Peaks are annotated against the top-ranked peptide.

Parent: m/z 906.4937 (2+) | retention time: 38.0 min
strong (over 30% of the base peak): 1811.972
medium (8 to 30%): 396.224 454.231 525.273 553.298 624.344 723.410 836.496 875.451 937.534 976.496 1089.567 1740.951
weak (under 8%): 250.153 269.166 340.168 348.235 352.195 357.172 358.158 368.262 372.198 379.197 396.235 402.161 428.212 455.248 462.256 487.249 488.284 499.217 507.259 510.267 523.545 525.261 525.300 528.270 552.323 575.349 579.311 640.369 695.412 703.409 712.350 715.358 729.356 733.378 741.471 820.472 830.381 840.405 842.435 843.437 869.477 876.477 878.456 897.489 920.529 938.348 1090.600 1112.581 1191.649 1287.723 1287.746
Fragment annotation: 462.256 = y(4), 575.349 = y(5) +I, 703.409 = y(6) +Q, 875.451 = y(8) +GD, 976.496 = y(9) +T, 1089.567 = y(10) +L, 1287.723 = y(12) +VV, 1740.951 = y(16), 396.224 = b(4), 525.261 = b(5) +E, 624.344 = b(6) +V, 723.410 = b(7) +V, 836.496 = b(8) +L, 937.534 = b(9) +T, 250.153 = b(3)-H2O, 379.197 = b(4)-NH3, 507.259 = b(5)-H2O, 695.412 = a(7), 897.489 = precursor-H2O++, 402.161 = int TGDQ, 454.231 = int PVQE, 553.298 = int PVQEV
Candidate peptides: {"APVQEVVLTGDQIDLSK": "99%"}
Mods: none
Share of listed intensity explained: 46%
Cleavages seen: 10 of 16
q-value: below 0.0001
Protein's organism: Caulobacter vibrioides
Measured neutral mass: 1810.973 Da

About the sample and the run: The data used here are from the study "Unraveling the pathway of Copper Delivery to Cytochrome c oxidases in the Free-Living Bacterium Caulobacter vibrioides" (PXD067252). The sample originates from Caulobacter vibrioides NA1000. Sample details: strain: NA1000; material: whole cells. Protease: trypsin. Measurements were performed with timsTOF Pro as the instrument.